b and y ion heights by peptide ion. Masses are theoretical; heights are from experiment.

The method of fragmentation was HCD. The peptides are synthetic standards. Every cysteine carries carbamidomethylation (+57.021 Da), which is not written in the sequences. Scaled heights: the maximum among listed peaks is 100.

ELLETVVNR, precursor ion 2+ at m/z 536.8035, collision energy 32
175.119[10] (y1)
243.134[77] (b2)
289.162[17] (y2)
294.677[1] (y5++)
356.218[7] (b3)
359.198[1] (y6++)
388.230[39] (y3)
415.740[1] (y7++)
472.282[1] (y8++)
485.261[2] (b4)
487.299[33] (y4)
586.308[1] (b5)
588.346[100] (y5)
717.389[85] (y6)
830.473[58] (y7)
943.557[1] (y8)

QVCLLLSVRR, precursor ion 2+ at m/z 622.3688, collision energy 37
175.119[100] (y1)
228.134[28] (b2)
372.248[5] (y6++)
388.165[22] (b3)
428.790[8] (y7++)
501.249[5] (b4)
508.805[26] (y8++)
517.320[19] (y4)
535.313[6] (b9++)
558.340[11] (y9++)
630.405[22] (y5)
743.489[22] (y6)
856.573[11] (y7)
1016.603[33] (y8)
1069.619[16] (b9)

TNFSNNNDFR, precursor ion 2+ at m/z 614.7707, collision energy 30
175.119[13] (y1)
216.098[90] (b2)
322.187[56] (y2)
363.166[11] (b3)
390.175[1] (y6++)
433.691[1] (y7++)
437.214[8] (y3)
450.198[1] (b4)
507.225[8] (y8++)
551.257[12] (y4)
564.241[1] (b5)
564.247[1] (y9++)
665.300[22] (y5)
779.343[47] (y6)
866.375[100] (y7)
1013.444[88] (y8)
1127.486[3] (y9)

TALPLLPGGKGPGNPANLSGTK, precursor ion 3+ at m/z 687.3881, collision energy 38
147.113[13] (y1)
173.092[94] (b2)
248.160[11] (y2)
286.176[13] (b3)
305.182[22] (y3)
310.174[3] (y6++)
383.229[10] (b4)
392.214[35] (y4)
394.219[6] (y8++)
496.313[9] (b5)
505.298[16] (y5)
528.278[3] (y11++)
556.788[3] (y12++)
609.397[1] (b6)
619.341[20] (y6)
620.836[9] (y13++)
649.347[9] (y14++)
677.857[14] (y15++)
690.378[8] (y7)
726.384[100] (y16++)
778.433[4] (b17++)
782.926[15] (y17++)
787.431[68] (y8)
887.994[4] (y19++)
901.474[7] (y9)
958.495[6] (y10)
1055.548[32] (y11)
1112.569[50] (y12)
1240.664[3] (y13)
1297.686[2] (y14)
1354.707[6] (y15)
1451.760[16] (y16)

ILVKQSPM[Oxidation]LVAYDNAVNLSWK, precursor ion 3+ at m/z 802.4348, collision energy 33
147.113[27] (y1)
227.175[100] (b2)
326.244[12] (b3)
333.192[23] (y2)
383.745[18] (b7++)
420.224[51] (y3)
457.262[94] (b8++)
513.804[33] (b9++)
533.308[18] (y4)
563.339[9] (b10++)
582.397[8] (b5)
647.351[54] (y5)
669.429[28] (b6)
746.420[40] (y6)
817.457[15] (y7)
830.442[6] (b15++)
913.518[59] (b8)
931.500[30] (y8)
1026.602[19] (b9)
1046.526[44] (y9)
1209.590[40] (y10)
1280.627[58] (y11)
1379.695[12] (y12)

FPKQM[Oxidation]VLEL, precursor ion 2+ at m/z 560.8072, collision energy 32
132.102[65] (y1)
245.128[11] (b2)
261.145[23] (y2)
324.662[46] (b5++)
373.223[9] (b3)
374.197[55] (b6++)
430.739[16] (b7++)
487.273[14] (y8++)
495.260[22] (b8++)
501.282[17] (b4)
648.317[52] (b5)
747.386[100] (b6)
748.391[27] (y6)
860.470[65] (b7)
973.539[16] (y8)
989.512[24] (b8)

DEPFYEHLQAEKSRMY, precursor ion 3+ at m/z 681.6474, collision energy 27
182.081[39] (y1)
245.077[26] (b2)
342.130[3] (b3)
442.718[2] (y7++)
469.223[1] (y3)
506.748[2] (y8++)
556.255[5] (y4)
563.290[5] (y9++)
631.819[15] (y10++)
684.350[6] (y5)
696.340[19] (y11++)
777.872[54] (y12++)
813.392[4] (y6)
851.406[39] (y13++)
884.429[8] (y7)
899.933[100] (y14++)
1012.488[6] (y8)
1125.572[3] (y9)
1262.631[2] (y10)

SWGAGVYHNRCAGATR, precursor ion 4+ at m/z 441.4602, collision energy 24
159.092[2] (immonium W)
175.119[1] (y1)
274.119[12] (b2)
348.170[1] (y9+++)
402.525[3] (y10+++)
404.225[3] (y4)
430.193[1] (b11+++)
435.547[2] (y11+++)
453.222[6] (y8++)
454.555[12] (y12+++)
478.234[8] (y13+++)
497.241[100] (y14+++)
521.752[10] (y9++)
558.267[3] (b6)
559.267[14] (y15+++)
603.283[22] (y10++)
652.817[1] (y11++)
681.328[12] (y12++)